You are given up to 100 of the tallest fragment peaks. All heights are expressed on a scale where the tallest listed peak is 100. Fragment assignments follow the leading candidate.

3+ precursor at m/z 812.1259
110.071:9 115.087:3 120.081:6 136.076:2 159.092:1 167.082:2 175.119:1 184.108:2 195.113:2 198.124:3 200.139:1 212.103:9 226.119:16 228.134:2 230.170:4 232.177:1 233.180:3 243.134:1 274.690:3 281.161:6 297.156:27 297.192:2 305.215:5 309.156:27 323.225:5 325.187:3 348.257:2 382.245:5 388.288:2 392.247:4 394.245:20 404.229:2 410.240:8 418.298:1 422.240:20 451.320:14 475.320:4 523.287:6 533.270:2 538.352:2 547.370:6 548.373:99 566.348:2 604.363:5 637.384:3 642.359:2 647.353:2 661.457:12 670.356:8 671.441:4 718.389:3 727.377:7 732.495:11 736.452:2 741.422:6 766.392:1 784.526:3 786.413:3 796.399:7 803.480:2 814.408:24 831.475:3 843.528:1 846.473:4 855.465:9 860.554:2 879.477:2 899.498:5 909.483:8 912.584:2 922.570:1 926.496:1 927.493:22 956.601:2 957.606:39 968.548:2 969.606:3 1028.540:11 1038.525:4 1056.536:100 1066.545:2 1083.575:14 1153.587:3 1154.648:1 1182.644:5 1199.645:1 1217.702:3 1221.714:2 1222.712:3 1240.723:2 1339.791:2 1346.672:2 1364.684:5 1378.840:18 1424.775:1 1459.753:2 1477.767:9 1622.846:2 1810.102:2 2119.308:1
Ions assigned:
- y1 +K[+304.2071], 451.320
- y2 +P, 548.373
- y2++, 274.690
- y3 +L, 661.457
- y4 +A, 732.495
- y5 +Q, 860.554
- y6 +P, 957.606
- y10, 1378.840
- b1 +[+304.2071]-S, 392.247
- b2 +M, 523.287
- b3 +F, 670.356
- b4 +G, 727.377
- b5 +S, 814.408
- b6 +L, 927.493
- b7 +E, 1056.536
- b8 +P, 1153.587
- b10 +PN, 1364.684
- b11 +I, 1477.767
- y5-NH3, 843.528
- b5-H2O, 796.399
- b6-H2O, 909.483
- b7-H2O, 1038.525
- b10-H2O, 1346.672
- b11-H2O, 1459.753
- a3, 642.359
- a5, 786.413
- a6, 899.498
- a7, 1028.540
- internal-PN-CO, 184.108
- internal-PP, 195.113
- internal-PQ-CO, 198.124
- internal-NI-CO, 200.139
- internal-PN, 212.103
- internal-PQ, 226.119
- internal-NI, 228.134
- internal-LE, 243.134
- internal-PQA, 297.156
- internal-PPN, 309.156
- internal-PNI, 325.187
- internal-IPQA, 410.240
- internal-PPNI, 422.240
- internal-PPNIPQ, 647.353
- F immonium, 120.081
- intact tag, 305.215
Candidates:
- [+304.2071]-SMFGSLEPPNIPQALPK[+304.2071] (0.99)
Modifications: a TMTpro tag on the N-terminus and a TMTpro tag on K17
Theoretical neutral mass: 2433.3587 Da
Backbone bonds with an ion: 15 of 16
Protein match: Phosphoinositide 3-kinase regulatory subunit 4 (Pik3r4, P0C0R5)
Protein positions: 861-877
Taxon: Rattus norvegicus
Neutral mass: 2433.356 Da

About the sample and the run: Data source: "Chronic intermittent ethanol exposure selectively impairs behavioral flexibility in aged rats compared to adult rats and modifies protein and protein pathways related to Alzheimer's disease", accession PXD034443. The sample derives from Rattus norvegicus. The sample: material: hippocampus; time: aged (70 weeks old at start); tmt mix: ethanol gavage and water gavage rats; fraction: 13. Protein cleavage by trypsin. Acquired on Q Exactive HF.